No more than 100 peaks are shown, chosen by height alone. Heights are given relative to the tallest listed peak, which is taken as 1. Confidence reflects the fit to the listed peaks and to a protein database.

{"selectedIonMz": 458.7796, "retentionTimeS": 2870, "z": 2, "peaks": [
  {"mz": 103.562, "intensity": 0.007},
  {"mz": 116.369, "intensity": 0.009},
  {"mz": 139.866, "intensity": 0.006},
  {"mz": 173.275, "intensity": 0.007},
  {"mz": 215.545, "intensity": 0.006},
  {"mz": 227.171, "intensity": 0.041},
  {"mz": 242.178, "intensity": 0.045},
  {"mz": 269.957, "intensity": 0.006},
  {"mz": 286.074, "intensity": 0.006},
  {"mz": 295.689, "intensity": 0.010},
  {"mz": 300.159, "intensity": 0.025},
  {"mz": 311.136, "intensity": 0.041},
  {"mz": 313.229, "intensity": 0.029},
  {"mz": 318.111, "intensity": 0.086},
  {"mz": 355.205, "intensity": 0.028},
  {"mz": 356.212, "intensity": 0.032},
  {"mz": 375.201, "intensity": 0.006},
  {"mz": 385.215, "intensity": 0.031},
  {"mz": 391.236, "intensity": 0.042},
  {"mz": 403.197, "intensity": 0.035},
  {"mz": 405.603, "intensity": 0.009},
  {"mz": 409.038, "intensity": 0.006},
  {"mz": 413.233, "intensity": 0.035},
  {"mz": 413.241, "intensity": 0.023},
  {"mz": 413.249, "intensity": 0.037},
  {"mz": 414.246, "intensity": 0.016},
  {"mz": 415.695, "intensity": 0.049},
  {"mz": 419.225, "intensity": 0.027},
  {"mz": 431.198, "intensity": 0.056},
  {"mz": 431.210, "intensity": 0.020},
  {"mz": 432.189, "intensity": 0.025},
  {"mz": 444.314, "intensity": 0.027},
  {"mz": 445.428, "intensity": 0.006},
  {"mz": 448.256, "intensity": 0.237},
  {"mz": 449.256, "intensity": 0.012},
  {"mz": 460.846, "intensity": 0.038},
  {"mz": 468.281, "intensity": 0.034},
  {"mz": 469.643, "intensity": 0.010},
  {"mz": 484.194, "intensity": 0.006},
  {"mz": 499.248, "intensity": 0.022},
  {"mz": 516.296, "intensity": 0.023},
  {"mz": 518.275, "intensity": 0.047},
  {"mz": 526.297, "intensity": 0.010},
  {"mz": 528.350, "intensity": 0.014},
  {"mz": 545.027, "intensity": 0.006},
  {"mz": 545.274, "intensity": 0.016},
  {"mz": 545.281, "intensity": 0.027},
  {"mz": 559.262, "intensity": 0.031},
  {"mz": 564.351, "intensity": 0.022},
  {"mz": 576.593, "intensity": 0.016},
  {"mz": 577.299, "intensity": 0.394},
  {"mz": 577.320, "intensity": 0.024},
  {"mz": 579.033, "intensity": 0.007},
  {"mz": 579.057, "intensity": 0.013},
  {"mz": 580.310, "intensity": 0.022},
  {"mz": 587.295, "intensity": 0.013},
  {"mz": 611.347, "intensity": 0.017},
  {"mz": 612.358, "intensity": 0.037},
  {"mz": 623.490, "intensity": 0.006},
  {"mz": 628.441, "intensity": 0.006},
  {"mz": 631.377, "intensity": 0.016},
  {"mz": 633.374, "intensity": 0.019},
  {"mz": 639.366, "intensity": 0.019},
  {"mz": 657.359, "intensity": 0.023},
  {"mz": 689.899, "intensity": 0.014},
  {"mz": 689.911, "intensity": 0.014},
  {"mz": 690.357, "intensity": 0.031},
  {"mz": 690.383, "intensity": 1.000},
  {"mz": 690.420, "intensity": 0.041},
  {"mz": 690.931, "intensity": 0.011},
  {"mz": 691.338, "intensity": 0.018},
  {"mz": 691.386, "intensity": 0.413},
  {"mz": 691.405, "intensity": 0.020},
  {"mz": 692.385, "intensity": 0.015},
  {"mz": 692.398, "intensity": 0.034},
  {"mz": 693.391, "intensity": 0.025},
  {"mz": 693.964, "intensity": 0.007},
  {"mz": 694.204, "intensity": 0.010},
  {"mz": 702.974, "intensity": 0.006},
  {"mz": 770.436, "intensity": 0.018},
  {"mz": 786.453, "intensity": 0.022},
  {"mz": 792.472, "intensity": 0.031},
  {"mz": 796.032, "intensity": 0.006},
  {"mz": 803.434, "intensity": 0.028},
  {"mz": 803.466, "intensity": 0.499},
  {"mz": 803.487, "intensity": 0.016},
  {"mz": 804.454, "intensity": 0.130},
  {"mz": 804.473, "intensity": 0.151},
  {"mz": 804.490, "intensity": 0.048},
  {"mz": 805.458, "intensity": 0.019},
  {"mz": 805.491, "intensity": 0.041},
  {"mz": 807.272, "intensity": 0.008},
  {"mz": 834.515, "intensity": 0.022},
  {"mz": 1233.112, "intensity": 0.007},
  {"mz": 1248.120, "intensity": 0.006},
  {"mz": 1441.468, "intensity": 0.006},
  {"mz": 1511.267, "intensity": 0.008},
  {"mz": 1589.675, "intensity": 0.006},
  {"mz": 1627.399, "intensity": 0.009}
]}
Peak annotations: y3 = 391.236, y4 = 448.256, y5 = 577.299, y6 = 690.383, y7 = 803.466, b2 = 227.171, b6 = 657.359, b7 = 770.436, internal EGM = 318.111, y4 iso1 = 449.256, y7 iso1 = 804.473
Best candidate: ILLEGMLK
Conf.: 99%
Mods: none; Calculated monoisotopic mass: 915.5463 Da; Precursor error: -1.8 ppm; Share of listed intensity explained: 53%; Bonds covered: 7 of 7; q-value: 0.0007; Protein's organism: Candidatus Lokiarchaeum

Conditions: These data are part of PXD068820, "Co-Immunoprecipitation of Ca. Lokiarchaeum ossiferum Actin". The sample derives from Candidatus Lokiarchaeum ossiferum. Sample details: material: formaldehyde-crosslinked cell lysate; treatment: anti-Lokiactin antibody pull-down; extract: immunoprecipitation, on-bead digest. Proteolytic enzyme: trypsin. What were the spectra measured on? timsTOF HT.